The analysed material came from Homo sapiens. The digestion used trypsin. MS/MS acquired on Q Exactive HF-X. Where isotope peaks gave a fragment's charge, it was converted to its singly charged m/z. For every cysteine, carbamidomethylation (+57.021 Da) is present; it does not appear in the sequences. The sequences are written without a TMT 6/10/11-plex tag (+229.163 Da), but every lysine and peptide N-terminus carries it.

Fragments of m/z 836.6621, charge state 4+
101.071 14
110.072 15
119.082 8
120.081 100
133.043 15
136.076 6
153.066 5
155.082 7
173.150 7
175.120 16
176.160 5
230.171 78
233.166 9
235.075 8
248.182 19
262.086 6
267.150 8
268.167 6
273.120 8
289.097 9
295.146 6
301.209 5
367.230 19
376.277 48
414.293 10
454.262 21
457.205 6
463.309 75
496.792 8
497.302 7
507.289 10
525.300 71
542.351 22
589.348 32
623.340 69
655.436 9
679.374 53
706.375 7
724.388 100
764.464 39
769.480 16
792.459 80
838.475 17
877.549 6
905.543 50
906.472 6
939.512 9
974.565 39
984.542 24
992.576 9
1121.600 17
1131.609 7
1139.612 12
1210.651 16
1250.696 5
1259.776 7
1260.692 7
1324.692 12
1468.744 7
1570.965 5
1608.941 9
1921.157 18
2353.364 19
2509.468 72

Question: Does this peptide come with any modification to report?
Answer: Yes. Modification(s): oxidation on M9.

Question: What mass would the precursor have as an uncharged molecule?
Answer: 3342.619 Da; that is (m/z − 1.00728) times 4.

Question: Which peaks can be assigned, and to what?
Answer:
* 376.28 = y1
* 463.31 = y2
* 623.34 = y3
* 724.39 = y4
* 984.54 = y6
* 1131.61 = y7
* 367.23 = b1
* 454.26 = b2
* 525.30 = b3
* 679.37 = b5
* 792.46 = b6
* 905.54 = b7
* 992.58 = b8
* 496.79 = b8²⁺
* 1139.61 = b9
* 1210.65 = b10
* 1324.69 = b11
* 1468.74 = b13
* 706.38 = y4-H2O
* 507.29 = b3-H2O
* 974.57 = b8-H2O
* 1121.60 = b9-H2O
* 1260.69 = b11-CH4SO
* 497.30 = a3
* 764.46 = a6
* 877.55 = a7
* 155.08 = PG internal
* 235.08 = SM(ox) internal
* 262.09 = TC internal
* 267.15 = FF-CO internal
* 268.17 = PGL internal
* 273.12 = ANS internal
* 289.10 = CQ internal
* 295.15 = FF internal
* 457.21 = PSTNG internal
* 101.07 = immonium Q
* 110.07 = immonium H
* 120.08 = immonium F
* 133.04 = immonium C(cam)
* 230.17 = tag ion

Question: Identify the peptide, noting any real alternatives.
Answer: HSAPGLLSM(ox)ANSGPSTNGCQFFITCSK [0.99]

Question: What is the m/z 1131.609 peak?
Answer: m/z 1131.609, ion y7, the last 7 residues (FFITCSK), charge 1+.

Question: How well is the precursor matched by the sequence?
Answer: The theoretical value, m/z 836.6623, yields a relative error of -0.2 ppm.

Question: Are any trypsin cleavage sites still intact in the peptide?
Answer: The peptide contains none.